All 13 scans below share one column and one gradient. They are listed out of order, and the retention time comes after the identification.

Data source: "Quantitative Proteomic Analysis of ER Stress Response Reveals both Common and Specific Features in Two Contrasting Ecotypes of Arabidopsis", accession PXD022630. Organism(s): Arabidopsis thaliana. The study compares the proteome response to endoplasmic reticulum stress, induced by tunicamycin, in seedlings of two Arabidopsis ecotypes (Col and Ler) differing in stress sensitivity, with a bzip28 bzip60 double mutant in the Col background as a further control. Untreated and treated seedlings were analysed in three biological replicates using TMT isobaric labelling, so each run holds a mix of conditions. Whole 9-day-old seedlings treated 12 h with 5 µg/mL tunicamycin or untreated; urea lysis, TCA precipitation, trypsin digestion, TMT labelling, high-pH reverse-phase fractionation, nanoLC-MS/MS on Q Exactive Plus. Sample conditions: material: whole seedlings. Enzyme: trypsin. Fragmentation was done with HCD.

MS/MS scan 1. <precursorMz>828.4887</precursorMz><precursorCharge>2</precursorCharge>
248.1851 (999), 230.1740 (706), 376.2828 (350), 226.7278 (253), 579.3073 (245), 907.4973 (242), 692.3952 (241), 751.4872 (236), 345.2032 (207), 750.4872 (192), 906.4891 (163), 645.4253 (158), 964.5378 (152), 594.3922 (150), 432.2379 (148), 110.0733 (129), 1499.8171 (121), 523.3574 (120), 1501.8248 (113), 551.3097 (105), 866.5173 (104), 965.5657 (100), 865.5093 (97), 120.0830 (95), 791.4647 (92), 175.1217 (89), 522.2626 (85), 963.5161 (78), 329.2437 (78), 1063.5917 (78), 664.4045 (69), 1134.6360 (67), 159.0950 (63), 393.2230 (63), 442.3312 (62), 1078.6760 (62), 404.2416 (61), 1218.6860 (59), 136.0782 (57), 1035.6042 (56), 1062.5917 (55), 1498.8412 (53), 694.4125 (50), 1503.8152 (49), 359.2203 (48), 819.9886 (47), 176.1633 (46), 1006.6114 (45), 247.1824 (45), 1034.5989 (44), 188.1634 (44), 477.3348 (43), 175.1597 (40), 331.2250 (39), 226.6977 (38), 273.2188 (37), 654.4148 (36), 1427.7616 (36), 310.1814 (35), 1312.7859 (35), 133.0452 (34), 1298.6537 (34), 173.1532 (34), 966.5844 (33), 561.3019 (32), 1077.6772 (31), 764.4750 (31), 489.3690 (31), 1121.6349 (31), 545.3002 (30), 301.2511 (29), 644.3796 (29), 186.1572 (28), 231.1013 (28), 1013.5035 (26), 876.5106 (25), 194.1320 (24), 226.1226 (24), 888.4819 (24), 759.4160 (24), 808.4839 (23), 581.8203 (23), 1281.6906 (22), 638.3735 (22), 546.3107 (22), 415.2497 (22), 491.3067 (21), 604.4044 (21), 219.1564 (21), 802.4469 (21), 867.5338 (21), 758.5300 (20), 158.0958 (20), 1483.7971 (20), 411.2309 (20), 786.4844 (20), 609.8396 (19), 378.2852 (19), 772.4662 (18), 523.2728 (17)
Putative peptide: [TMT6plex]-DSFLVDGVAFK[TMT6plex]
Assignment confidence: 99%
Fragment ions: 376.2828 (y(1) +K[TMT6plex]), 523.3574 (y(2) +F), 594.3922 (y(3) +A), 750.4872 (y(5) +GV), 865.5093 (y(6) +D), 1077.6772 (y(8) +LV), 345.2032 (b(1) +[TMT6plex]-D), 432.2379 (b(2) +S), 579.3073 (b(3) +F), 692.3952 (b(4) +L), 791.4647 (b(5) +V), 906.4891 (b(6) +D), 963.5161 (b(7) +G), 1062.5917 (b(8) +V), 561.3019 (b(3)-H2O), 888.4819 (b(6)-H2O), 404.2416 (a(2)), 551.3097 (a(3)), 664.4045 (a(4)), 1034.5989 (a(8)), 120.0830 (imm(F)), 230.1740 (cleaved tag), 866.5173 (y(6) isotope), 867.5338 (y(6) 2nd isotope), 1035.6042 (a(8) isotope)
Elution time: 38.5 minutes

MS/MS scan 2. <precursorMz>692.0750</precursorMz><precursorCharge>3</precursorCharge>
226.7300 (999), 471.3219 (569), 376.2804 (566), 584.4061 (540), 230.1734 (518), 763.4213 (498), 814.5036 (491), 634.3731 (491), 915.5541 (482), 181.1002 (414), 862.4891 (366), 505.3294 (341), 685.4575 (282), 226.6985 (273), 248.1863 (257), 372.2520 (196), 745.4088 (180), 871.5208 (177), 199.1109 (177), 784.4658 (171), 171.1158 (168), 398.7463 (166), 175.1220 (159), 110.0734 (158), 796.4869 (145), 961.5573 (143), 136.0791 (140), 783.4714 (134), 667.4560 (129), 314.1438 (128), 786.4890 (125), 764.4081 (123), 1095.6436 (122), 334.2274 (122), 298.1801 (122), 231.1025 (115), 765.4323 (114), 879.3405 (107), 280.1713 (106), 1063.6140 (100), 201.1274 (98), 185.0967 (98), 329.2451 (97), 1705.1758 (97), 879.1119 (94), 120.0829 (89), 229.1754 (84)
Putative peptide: [TMT6plex]-AAVITETPTVVEEEK[TMT6plex]
Assignment confidence: 99%
Fragment ions: 376.2804 (y(1) +K[TMT6plex]), 505.3294 (y(2) +E), 634.3731 (y(3) +E), 763.4213 (y(4) +E), 862.4891 (y(5) +V), 961.5573 (y(6) +V), 372.2520 (b(2) +[TMT6plex]-AA), 471.3219 (b(3) +V), 584.4061 (b(4) +I), 685.4575 (b(5) +T), 814.5036 (b(6) +E), 915.5541 (b(7) +T), 745.4088 (y(4)-H2O), 796.4869 (b(6)-H2O), 1095.6436 (b(9)-H2O), 171.1158 (internal AV), 181.1002 (internal TP-H2O), 199.1109 (internal TP), 201.1274 (internal TV), 231.1025 (internal TE), 280.1713 (internal PTV-H2O), 298.1801 (internal PTV), 230.1734 (cleaved tag)
Elution time: 27.9 minutes

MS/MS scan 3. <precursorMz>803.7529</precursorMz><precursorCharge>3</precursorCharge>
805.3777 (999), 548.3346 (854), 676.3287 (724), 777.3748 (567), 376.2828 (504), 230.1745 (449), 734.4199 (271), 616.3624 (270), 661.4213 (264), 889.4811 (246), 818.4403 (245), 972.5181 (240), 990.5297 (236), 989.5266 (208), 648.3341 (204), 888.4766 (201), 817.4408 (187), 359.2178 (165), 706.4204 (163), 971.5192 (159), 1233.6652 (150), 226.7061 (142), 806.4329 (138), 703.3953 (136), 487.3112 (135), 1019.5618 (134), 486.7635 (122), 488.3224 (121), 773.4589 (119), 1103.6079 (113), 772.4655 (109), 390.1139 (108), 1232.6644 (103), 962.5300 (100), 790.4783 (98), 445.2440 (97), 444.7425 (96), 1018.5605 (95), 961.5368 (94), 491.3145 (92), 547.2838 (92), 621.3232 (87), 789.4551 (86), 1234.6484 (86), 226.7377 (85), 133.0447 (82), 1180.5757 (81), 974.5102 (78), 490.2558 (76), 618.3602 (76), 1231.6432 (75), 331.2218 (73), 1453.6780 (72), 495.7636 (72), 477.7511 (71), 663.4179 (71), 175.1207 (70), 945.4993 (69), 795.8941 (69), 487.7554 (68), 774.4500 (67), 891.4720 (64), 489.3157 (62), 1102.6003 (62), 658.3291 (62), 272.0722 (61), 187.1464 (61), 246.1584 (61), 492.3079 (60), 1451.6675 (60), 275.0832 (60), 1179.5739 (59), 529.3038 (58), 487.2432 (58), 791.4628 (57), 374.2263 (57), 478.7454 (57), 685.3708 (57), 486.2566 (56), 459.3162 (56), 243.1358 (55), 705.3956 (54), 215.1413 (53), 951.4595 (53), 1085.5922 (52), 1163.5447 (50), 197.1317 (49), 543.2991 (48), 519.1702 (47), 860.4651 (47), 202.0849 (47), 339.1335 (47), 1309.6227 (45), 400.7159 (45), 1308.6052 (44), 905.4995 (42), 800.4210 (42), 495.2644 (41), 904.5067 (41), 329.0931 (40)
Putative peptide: [TMT6plex]-SGIESNATLEC[Carbamidomethyl]GGDQIGDK[TMT6plex]
Assignment confidence: 99%
Fragment ions: 376.2828 (y(1) +K[TMT6plex]), 491.3145 (y(2) +D), 246.1584 (y(2) 2+), 548.3346 (y(3) +G), 661.4213 (y(4) +I), 904.5067 (y(6) +DQ), 961.5368 (y(7) +G), 1018.5605 (y(8) +G), 374.2263 (b(2) +[TMT6plex]-SG), 487.3112 (b(3) +I), 616.3624 (b(4) +E), 703.3953 (b(5) +S), 817.4408 (b(6) +N), 888.4766 (b(7) +A), 989.5266 (b(8) +T), 1102.6003 (b(9) +L), 1231.6432 (b(10) +E), 772.4655 (y(5)-NH3), 685.3708 (b(5)-H2O), 800.4210 (b(6)-NH3), 971.5192 (b(8)-H2O), 972.5181 (b(8)-NH3), 1085.5922 (b(9)-NH3), 459.3162 (a(3)), 789.4551 (a(6)), 275.0832 (internal C[Carbamidomethyl]GG), 390.1139 (internal C[Carbamidomethyl]GGD), 133.0447 (imm(C(cam))), 230.1745 (cleaved tag), 905.4995 (y(6) isotope), 962.5300 (y(7) isotope), 990.5297 (b(8) isotope), 1232.6644 (b(10) isotope), 1233.6652 (b(10) 2nd isotope), 1234.6484 (b(10) 3rd isotope)
Elution time: 19.9 minutes

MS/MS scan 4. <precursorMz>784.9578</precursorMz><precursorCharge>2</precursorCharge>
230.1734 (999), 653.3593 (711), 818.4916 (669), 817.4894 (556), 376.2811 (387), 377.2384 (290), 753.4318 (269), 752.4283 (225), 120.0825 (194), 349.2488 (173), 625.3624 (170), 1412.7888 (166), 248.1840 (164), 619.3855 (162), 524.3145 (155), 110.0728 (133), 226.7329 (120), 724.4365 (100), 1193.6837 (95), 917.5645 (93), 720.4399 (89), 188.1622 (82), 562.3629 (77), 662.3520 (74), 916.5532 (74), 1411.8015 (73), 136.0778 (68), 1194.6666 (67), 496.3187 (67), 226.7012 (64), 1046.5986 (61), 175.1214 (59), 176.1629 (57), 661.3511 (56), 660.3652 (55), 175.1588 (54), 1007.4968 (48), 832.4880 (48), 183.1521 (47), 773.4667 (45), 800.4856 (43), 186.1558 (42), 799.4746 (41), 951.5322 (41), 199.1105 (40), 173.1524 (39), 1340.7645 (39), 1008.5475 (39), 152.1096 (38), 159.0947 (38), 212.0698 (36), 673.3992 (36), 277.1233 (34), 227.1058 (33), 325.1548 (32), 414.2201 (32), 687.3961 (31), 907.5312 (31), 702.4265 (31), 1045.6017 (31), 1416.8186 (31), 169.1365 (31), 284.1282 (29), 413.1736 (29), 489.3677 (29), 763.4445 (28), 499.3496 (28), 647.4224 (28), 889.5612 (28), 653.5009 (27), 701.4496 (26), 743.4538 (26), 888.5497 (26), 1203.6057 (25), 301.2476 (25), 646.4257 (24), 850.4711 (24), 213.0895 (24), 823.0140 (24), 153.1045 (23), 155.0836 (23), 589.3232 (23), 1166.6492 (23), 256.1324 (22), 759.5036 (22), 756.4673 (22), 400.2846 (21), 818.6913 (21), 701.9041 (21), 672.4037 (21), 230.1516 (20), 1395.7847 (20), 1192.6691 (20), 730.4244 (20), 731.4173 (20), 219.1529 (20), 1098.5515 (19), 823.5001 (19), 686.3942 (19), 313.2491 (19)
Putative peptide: [TMT6plex]-FFEVPTGWK[TMT6plex]
Assignment confidence: 99%
Fragment ions: 376.2811 (y(1) +K[TMT6plex]), 562.3629 (y(2) +W), 619.3855 (y(3) +G), 720.4399 (y(4) +T), 817.4894 (y(5) +P), 916.5532 (y(6) +V), 1045.6017 (y(7) +E), 1192.6691 (y(8) +F), 524.3145 (b(2) +[TMT6plex]-FF), 653.3593 (b(3) +E), 752.4283 (b(4) +V), 702.4265 (y(4)-H2O), 799.4746 (y(5)-H2O), 349.2488 (a(1)), 496.3187 (a(2)), 625.3624 (a(3)), 724.4365 (a(4)), 256.1324 (internal PTG), 120.0825 (imm(F)), 159.0947 (imm(W)), 230.1734 (cleaved tag)
Likely co-fragmented peptide: [TMT6plex]-GLVFIEM[Oxidation]ASPEEAATALK[TMT6plex]/3 at m/z 784.45, with 400.2846 (b(2)), 489.3677 (y(2)), 499.3496 (b(3)), 646.4257 (b(4)), 759.5036 (b(5)), 888.5497 (b(6))
Elution time: 42.2 minutes

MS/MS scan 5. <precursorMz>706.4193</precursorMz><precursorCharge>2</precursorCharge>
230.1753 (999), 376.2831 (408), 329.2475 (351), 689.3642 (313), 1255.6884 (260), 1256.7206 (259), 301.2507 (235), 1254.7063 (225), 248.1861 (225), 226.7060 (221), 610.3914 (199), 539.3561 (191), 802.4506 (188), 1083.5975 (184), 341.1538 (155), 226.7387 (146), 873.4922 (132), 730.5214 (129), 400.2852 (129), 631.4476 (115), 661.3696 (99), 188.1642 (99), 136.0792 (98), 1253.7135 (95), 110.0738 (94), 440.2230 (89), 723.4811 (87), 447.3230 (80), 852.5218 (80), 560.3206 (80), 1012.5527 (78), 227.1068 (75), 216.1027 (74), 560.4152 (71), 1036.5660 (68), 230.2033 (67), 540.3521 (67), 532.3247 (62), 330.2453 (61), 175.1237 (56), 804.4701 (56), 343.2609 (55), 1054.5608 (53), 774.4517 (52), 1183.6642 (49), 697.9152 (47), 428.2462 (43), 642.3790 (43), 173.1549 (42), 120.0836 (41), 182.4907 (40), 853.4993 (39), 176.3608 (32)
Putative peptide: [TMT6plex]-VAC[Carbamidomethyl]EIAYK[TMT6plex]
Assignment confidence: 99%
Fragment ions: 376.2831 (y(1) +K[TMT6plex]), 539.3561 (y(2) +Y), 610.3914 (y(3) +A), 723.4811 (y(4) +I), 852.5218 (y(5) +E), 1012.5527 (y(6) +C[Carbamidomethyl]), 1083.5975 (y(7) +A), 329.2475 (b(1) +[TMT6plex]-V), 400.2852 (b(2) +A), 560.3206 (b(3) +C[Carbamidomethyl]), 689.3642 (b(4) +E), 802.4506 (b(5) +I), 873.4922 (b(6) +A), 1036.5660 (b(7) +Y), 301.2507 (a(1)), 532.3247 (a(3)), 661.3696 (a(4)), 774.4517 (a(5)), 697.9152 (precursor-NH3 2+), 136.0792 (imm(Y)), 230.1753 (cleaved tag), 330.2453 (b(1) isotope), 540.3521 (y(2) isotope)
Elution time: 20.0 minutes

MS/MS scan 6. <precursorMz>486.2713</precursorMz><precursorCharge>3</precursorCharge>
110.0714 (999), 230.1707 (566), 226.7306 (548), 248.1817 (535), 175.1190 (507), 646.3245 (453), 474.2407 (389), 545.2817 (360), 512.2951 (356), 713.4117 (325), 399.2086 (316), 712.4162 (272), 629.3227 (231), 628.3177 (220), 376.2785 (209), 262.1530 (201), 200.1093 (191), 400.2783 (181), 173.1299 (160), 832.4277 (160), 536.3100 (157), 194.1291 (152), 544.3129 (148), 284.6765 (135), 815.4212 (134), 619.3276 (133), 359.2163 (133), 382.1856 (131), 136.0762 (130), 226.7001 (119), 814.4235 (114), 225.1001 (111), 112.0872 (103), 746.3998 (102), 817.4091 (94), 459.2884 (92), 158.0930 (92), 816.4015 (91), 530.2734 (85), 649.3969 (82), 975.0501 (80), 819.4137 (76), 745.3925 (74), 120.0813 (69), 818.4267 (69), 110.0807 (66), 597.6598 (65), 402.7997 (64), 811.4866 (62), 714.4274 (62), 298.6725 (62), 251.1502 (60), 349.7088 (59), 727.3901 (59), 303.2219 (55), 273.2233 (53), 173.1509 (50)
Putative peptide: [TMT6plex]-EDATVSIIHSR
Assignment confidence: 90%
Fragment ions: 175.1190 (y(1) +R), 262.1530 (y(2) +S), 399.2086 (y(3) +H), 200.1093 (y(3) 2+), 512.2951 (y(4) +I), 712.4162 (y(6) +SI), 811.4866 (y(7) +V), 359.2163 (b(1) +[TMT6plex]-E), 474.2407 (b(2) +D), 545.2817 (b(3) +A), 646.3245 (b(4) +T), 745.3925 (b(5) +V), 832.4277 (b(6) +S), 158.0930 (y(1)-NH3), 382.1856 (y(3)-NH3), 628.3177 (b(4)-H2O), 727.3901 (b(5)-H2O), 814.4235 (b(6)-H2O), 225.1001 (internal HS), 251.1502 (internal IH), 110.0714 (imm(H)), 112.0872 (imm(R-NH3)), 230.1707 (cleaved tag)
Elution time: 11.8 minutes

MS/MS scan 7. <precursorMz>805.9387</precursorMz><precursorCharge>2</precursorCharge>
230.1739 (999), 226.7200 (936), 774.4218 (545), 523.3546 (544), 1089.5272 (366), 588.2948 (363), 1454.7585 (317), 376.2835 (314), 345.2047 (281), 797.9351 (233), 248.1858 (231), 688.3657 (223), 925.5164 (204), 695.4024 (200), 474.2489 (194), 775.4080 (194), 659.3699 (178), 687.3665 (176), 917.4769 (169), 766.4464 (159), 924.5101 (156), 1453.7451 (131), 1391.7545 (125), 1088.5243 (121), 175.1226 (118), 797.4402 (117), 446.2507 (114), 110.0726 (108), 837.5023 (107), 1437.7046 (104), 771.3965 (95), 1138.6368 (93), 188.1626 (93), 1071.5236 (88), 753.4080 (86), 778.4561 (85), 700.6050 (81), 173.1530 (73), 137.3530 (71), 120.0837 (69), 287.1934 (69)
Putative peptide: [TMT6plex]-DENVSAAGDFK[TMT6plex]
Assignment confidence: 99%
Fragment ions: 376.2835 (y(1) +K[TMT6plex]), 523.3546 (y(2) +F), 695.4024 (y(4) +GD), 766.4464 (y(5) +A), 924.5101 (y(7) +SA), 345.2047 (b(1) +[TMT6plex]-D), 474.2489 (b(2) +E), 588.2948 (b(3) +N), 687.3665 (b(4) +V), 1088.5243 (b(9)), 446.2507 (a(2)), 659.3699 (a(4)), 120.0837 (imm(F)), 230.1739 (cleaved tag)
Elution time: 15.8 minutes

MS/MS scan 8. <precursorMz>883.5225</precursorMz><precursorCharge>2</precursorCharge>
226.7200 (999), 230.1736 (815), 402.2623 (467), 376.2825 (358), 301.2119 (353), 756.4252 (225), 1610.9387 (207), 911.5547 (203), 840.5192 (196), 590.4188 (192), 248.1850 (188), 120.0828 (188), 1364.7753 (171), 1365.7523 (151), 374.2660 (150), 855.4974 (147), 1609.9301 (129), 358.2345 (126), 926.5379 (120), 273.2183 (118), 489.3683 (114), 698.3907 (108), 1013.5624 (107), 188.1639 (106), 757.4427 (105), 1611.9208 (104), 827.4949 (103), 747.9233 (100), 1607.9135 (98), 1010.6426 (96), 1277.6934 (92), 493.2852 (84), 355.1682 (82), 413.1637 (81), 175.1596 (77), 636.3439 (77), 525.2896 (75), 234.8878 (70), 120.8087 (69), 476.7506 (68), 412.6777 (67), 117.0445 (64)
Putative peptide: [TMT6plex]-ATPEQVASYTLK[TMT6plex]
Assignment confidence: 99%
Fragment ions: 376.2825 (y(1) +K[TMT6plex]), 489.3683 (y(2) +L), 590.4188 (y(3) +T), 840.5192 (y(5) +SY), 911.5547 (y(6) +A), 1010.6426 (y(7) +V), 1364.7753 (y(10) +PEQ), 301.2119 (b(1) +[TMT6plex]-A), 402.2623 (b(2) +T), 756.4252 (b(5) +PEQ), 855.4974 (b(6) +V), 926.5379 (b(7) +A), 1013.5624 (b(8) +S), 1277.6934 (b(10) +YT), 273.2183 (a(1)), 374.2660 (a(2)), 827.4949 (a(6)), 355.1682 (internal PEQ), 230.1736 (cleaved tag)
Elution time: 26.6 minutes

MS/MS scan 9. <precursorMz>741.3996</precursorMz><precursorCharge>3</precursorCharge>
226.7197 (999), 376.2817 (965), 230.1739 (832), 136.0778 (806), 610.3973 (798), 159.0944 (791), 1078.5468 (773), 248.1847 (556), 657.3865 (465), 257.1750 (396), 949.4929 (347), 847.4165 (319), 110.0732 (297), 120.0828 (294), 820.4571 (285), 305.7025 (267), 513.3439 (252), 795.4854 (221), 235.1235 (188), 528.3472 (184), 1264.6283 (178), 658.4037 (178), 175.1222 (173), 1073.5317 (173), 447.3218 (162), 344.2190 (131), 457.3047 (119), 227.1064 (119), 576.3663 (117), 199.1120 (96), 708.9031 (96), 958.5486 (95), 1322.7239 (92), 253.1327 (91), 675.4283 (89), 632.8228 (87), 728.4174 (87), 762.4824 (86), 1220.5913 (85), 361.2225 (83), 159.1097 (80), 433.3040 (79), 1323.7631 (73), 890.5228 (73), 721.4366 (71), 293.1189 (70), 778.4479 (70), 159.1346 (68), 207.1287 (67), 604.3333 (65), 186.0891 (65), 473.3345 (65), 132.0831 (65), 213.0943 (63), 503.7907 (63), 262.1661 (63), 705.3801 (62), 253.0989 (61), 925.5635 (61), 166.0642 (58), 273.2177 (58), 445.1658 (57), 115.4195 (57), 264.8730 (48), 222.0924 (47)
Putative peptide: [TMT6plex]-NIAEYEEWYGQPHK[TMT6plex]
Assignment confidence: 99%
Fragment ions: 376.2817 (y(1) +K[TMT6plex]), 513.3439 (y(2) +H), 257.1750 (y(2) 2+), 610.3973 (y(3) +P), 305.7025 (y(3) 2+), 795.4854 (y(5) +GQ), 958.5486 (y(6) +Y), 344.2190 (b(1) +[TMT6plex]-N), 457.3047 (b(2) +I), 528.3472 (b(3) +A), 657.3865 (b(4) +E), 820.4571 (b(5) +Y), 949.4929 (b(6) +E), 1078.5468 (b(7) +E), 1264.6283 (b(8) +W), 721.4366 (y(4)-NH3), 361.2225 (y(4)-NH3 2+), 778.4479 (y(5)-NH3), 186.0891 (internal GQ), 207.1287 (internal PH-CO), 235.1235 (internal PH), 293.1189 (internal EY), 110.0732 (imm(H)), 136.0778 (imm(Y)), 159.0944 (imm(W)), 230.1739 (cleaved tag)
Elution time: 25.9 minutes

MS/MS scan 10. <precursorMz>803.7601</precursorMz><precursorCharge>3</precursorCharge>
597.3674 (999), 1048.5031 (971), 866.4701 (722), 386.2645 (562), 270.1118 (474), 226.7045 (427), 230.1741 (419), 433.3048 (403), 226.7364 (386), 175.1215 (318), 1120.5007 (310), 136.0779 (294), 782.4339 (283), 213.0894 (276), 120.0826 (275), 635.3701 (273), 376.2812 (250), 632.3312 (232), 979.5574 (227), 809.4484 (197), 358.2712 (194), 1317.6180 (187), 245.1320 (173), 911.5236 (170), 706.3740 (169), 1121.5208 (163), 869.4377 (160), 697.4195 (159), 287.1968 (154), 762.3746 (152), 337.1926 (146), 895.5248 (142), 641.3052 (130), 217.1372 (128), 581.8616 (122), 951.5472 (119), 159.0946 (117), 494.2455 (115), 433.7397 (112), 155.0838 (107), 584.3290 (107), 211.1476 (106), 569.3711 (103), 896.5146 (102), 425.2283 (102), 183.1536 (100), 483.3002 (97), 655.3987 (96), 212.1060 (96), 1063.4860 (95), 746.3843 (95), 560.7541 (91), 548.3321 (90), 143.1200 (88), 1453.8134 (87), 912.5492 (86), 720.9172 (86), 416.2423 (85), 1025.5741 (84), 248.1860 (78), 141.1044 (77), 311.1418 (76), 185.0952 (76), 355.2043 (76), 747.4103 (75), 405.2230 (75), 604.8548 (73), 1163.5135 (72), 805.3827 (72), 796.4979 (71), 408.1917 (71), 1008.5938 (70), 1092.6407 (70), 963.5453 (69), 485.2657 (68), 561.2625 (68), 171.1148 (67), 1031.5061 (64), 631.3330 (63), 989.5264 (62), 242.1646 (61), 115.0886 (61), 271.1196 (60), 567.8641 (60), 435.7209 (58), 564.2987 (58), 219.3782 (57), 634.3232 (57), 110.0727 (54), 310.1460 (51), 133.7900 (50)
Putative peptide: [TMT6plex]-GVPNPDGIIGPDPFYFGFDR
Assignment confidence: 99%
Fragment ions: 175.1215 (y(1) +R), 494.2455 (y(4) +GFD), 641.3052 (y(5) +F), 1048.5031 (y(8) +PFY), 1163.5135 (y(9) +D), 1317.6180 (y(11) +GP), 287.1968 (b(1) +[TMT6plex]-G), 386.2645 (b(2) +V), 597.3674 (b(4) +PN), 809.4484 (b(6) +PD), 866.4701 (b(7) +G), 979.5574 (b(8) +I), 1092.6407 (b(9) +I), 358.2712 (a(2)), 569.3711 (a(4)), 951.5472 (a(8)), 270.1118 (internal PDG), 310.1460 (internal PDP), 408.1917 (internal PFY), 120.0826 (imm(F)), 136.0779 (imm(Y)), 230.1741 (cleaved tag), 271.1196 (internal PDG isotope)
Elution time: 50.3 minutes

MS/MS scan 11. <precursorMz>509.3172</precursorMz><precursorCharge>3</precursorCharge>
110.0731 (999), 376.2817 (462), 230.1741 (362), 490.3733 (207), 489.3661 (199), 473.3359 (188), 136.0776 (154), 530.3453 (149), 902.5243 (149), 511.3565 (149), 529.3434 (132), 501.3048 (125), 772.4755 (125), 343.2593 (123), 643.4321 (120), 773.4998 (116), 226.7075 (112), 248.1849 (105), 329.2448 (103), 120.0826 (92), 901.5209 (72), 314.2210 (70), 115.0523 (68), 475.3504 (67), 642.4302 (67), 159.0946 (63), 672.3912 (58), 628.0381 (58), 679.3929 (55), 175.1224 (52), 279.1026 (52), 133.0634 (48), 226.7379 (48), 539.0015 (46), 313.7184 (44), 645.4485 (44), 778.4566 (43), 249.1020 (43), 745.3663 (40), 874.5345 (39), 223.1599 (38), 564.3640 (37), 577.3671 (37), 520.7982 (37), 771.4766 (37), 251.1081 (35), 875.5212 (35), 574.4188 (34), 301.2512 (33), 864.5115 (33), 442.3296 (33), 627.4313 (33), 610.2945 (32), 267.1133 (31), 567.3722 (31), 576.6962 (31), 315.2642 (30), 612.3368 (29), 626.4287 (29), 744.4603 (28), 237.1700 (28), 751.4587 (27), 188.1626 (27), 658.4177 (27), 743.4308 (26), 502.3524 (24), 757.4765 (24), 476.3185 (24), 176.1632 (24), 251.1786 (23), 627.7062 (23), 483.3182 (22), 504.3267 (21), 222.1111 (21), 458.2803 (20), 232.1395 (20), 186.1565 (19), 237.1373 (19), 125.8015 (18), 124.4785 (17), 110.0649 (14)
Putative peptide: [TMT6plex]-LWIEEHIK[TMT6plex]
Assignment confidence: 99%
Fragment ions: 376.2817 (y(1) +K[TMT6plex]), 489.3661 (y(2) +I), 626.4287 (y(3) +H), 313.7184 (y(3) 2+), 343.2593 (b(1) +[TMT6plex]-L), 529.3434 (b(2) +W), 642.4302 (b(3) +I), 771.4766 (b(4) +E), 315.2642 (a(1)), 110.0731 (imm(H)), 159.0946 (imm(W)), 230.1741 (cleaved tag)
Elution time: 28.7 minutes

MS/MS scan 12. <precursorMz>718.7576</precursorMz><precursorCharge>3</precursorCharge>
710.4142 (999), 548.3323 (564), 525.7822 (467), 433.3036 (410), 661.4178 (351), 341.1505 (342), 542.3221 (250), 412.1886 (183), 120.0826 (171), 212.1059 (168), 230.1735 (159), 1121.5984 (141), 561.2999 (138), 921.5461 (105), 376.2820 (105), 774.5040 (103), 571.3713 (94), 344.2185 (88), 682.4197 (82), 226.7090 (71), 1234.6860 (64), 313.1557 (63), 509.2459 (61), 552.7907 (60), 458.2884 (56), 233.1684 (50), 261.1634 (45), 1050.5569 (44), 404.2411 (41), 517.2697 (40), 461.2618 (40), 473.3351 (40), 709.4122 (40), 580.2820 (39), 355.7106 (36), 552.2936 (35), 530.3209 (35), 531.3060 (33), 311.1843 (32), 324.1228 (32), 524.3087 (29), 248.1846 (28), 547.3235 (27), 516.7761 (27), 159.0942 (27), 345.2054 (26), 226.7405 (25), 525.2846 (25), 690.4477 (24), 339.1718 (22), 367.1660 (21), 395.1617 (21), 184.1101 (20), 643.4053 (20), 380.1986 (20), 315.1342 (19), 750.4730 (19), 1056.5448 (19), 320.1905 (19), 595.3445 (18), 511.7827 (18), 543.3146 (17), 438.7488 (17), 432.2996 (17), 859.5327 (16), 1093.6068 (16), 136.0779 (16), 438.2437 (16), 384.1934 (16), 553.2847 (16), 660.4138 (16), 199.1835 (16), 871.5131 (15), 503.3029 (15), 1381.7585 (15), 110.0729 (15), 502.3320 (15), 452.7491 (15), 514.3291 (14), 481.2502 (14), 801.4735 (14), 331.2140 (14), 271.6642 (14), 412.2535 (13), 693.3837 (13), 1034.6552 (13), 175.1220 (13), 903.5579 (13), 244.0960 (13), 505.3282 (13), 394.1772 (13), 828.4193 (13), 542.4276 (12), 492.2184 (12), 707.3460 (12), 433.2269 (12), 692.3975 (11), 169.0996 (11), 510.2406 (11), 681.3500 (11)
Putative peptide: [TMT6plex]-NPTPAPNEALFLLNGK[TMT6plex]
Assignment confidence: 99%
Fragment ions: 376.2820 (y(1) +K[TMT6plex]), 433.3036 (y(2) +G), 344.2185 (b(1) +[TMT6plex]-N), 542.3221 (b(3) +PT), 710.4142 (b(5) +PA), 1050.5569 (b(8) +PNE), 1121.5984 (b(9) +A), 1234.6860 (b(10) +L), 1381.7585 (b(11) +F), 530.3209 (y(3)-NH3), 643.4053 (y(4)-NH3), 903.5579 (y(6)-NH3), 524.3087 (b(3)-H2O), 692.3975 (b(5)-H2O), 693.3837 (b(5)-NH3), 514.3291 (a(3)), 682.4197 (a(5)), 1093.6068 (a(9)), 315.1342 (internal NEA), 341.1505 (internal PNE), 380.1986 (internal PAPN), 412.1886 (internal APNE), 509.2459 (internal PAPNE), 580.2820 (internal PAPNEA), 120.0826 (imm(F)), 230.1735 (cleaved tag), 510.2406 (internal PAPNE isotope)
Elution time: 39.4 minutes

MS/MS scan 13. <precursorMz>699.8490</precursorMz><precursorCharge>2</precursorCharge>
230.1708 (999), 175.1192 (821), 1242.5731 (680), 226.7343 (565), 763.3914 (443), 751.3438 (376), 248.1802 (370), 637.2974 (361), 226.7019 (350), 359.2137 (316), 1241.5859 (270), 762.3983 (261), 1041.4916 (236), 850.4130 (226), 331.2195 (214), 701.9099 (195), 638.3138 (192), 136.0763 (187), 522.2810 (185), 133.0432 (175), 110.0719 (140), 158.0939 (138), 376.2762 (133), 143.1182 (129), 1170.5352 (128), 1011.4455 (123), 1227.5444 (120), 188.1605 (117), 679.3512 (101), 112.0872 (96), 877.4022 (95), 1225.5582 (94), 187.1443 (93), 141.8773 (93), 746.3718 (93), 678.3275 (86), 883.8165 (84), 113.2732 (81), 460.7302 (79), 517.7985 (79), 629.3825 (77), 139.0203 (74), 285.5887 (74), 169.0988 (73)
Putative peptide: [TMT6plex]-EYDNVC[Carbamidomethyl]TLR
Assignment confidence: 90%
Fragment ions: 175.1192 (y(1) +R), 762.3983 (y(6)), 877.4022 (y(7) +D), 359.2137 (b(1) +[TMT6plex]-E), 522.2810 (b(2) +Y), 637.2974 (b(3) +D), 751.3438 (b(4) +N), 850.4130 (b(5) +V), 158.0939 (y(1)-NH3), 331.2195 (a(1)), 112.0872 (imm(R-NH3)), 133.0432 (imm(C(cam))), 136.0763 (imm(Y)), 230.1708 (cleaved tag)
Elution time: 12.1 minutes